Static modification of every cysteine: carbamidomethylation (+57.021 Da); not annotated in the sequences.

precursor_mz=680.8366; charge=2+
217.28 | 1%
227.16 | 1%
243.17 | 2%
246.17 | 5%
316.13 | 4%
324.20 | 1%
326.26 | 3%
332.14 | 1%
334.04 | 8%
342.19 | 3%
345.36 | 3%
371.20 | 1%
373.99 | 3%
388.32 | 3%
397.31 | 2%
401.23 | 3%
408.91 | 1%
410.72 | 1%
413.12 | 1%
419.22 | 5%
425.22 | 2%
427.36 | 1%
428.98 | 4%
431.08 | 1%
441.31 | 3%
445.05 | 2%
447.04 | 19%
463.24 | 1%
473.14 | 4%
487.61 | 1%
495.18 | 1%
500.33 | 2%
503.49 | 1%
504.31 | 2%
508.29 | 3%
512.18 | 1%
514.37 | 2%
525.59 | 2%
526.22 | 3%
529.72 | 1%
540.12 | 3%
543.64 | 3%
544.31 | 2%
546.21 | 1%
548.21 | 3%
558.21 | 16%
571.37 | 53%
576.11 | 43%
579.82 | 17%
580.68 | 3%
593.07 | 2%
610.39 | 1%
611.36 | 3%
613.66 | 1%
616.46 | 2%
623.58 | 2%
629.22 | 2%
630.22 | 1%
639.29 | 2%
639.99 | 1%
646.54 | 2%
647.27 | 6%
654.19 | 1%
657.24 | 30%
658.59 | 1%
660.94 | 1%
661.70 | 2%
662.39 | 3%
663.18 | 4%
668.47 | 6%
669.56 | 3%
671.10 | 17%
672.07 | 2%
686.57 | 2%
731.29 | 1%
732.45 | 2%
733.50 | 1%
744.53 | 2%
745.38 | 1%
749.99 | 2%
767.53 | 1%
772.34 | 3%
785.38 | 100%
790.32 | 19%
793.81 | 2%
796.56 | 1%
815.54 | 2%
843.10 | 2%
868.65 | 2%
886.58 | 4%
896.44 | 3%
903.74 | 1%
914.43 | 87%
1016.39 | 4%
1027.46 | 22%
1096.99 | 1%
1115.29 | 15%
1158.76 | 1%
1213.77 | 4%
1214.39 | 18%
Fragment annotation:
y2 +VK: 246.17
y3 +V: 345.36
y5 +PE: 571.37
y7 +VD: 785.38
y8 +E: 914.43
y9 +L: 1027.46
y10(2+) +M: 579.82
b3 +SDM: 334.04
b4 +L: 447.04
b5 +E: 576.11
b7 +VD: 790.32
b9 +PE: 1016.39
b10 +V: 1115.29
b11 +V: 1214.39
y8-H2O: 896.44
b3-H2O: 316.13
b4-H2O: 428.98
b5-H2O: 558.21
b6-H2O: 657.24
b7-H2O: 772.34
a4: 419.22
a5: 548.21
a6: 647.27
Candidate: SDMLEVDPEVVK
Certainty: near certain, 99%
Competing matches: n/a
Chemical formula: C58H97N13O22S
Monoisotopic mass: 1359.6592 Da
Cleavages seen: 8 of 11
Order not fixed by the main ion series: S1-D2, V6-D7, P8-E9

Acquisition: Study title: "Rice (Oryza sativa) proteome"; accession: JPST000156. Sample origin: Oryza sativa. Recorded for this sample: material: undifferentiated cultured cells; extract: tryptic digest. Digest: trypsin. Instrument: LTQ Orbitrap. Fragment masses are of low resolution, good to about 0.5 m/z.